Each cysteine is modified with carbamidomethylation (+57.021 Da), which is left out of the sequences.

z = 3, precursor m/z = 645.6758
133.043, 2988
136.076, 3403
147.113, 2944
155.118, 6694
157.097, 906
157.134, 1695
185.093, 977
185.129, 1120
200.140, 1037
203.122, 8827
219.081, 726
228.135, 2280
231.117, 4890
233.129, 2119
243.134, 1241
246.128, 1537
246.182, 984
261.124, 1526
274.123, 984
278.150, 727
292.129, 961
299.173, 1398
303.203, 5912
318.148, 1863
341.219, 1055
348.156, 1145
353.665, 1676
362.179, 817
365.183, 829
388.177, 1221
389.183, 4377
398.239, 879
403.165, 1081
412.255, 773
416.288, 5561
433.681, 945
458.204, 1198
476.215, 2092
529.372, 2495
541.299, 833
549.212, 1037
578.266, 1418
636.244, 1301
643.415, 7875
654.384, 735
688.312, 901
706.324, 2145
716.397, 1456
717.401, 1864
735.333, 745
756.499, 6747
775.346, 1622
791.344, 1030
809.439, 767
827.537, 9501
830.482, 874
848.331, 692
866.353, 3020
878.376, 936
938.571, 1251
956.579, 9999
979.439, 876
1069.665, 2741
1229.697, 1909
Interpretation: VMSPYQCLEALNILGVK [0.99]
Chemical formula: C86H143N21O25S2 | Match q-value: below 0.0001 | Neutral mass: 1934.006 Da
Peaks accounted for: imm C(cam) (133.043), imm Y (136.076), y1 (147.113), int GV (157.097), int AL-28 (157.134), int SP (185.093), int AL (185.129), int LN-28 (200.140), a2 (203.122), int MS (219.081), int LN (228.135), b2 (231.117), int PY-28 (233.129), int LE (243.134), int CL-28 (246.128), y2 (246.182), int PY (261.124), int CL (274.123), int YQ (292.129), int ALN (299.173), y3 (303.203), b3 (318.148), int LNI (341.219), int SPY (348.156), int PYQ (389.183), int NILG (398.239), int CLE (403.165), int ALNI (412.255), y4 (416.288), int SPYQ (476.215), y5 (529.372), int PYQC (549.212), b5 (578.266), y6 (643.415), b6-18 (688.312), b6 (706.324), y7 (756.499), int PYQCLE (791.344), y14^2 (809.439), y8 (827.537), b7 (866.353), y9-18 (938.571), y9 (956.579), b8 (979.439), y10 (1069.665), y11 (1229.697)

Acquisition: Derived from Photorhabdus laumondii. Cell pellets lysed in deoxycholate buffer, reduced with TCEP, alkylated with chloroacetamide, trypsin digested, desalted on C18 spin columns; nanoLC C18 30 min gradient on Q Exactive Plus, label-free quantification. Enzyme used for proteolysis: trypsin.